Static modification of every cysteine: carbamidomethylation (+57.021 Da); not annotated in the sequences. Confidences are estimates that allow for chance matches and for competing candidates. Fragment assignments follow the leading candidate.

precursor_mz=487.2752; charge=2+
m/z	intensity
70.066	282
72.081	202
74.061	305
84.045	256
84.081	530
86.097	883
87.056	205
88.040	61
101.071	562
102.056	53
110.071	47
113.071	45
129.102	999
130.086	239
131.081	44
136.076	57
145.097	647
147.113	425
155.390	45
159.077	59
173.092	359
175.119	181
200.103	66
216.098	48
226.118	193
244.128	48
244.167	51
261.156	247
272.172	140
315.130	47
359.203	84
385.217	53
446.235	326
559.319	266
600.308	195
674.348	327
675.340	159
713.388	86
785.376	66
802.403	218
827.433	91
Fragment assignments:
ion	m/z
immonium E-H2O	84.045
immonium K-NH3	84.081
immonium L/I	86.097
immonium N	87.056
immonium D	88.040
immonium E	102.056
y1-H2O	129.102
y1-NH3	130.086
y1	147.113
y2-NH3	244.128
y2	261.156
internal DRL	385.217
b5	600.308
b6	713.388
b7	827.433
Best candidate: KEADRLNK (0.65); or RIDTNLNK (0.20)
Another sequence also explains some of the peaks.
Neutral mass: 972.536 Da

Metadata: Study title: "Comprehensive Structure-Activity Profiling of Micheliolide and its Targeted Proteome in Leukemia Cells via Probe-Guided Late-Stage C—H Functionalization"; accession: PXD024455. The analysed material came from Homo sapiens. The sample: strain: M9-ENL1; material: cell lysate; extract: neutravidin pull-down with biotinylated micheliolide probe. Protease for the digest: trypsin. Which instrument and fragmentation? Q Exactive Plus and HCD.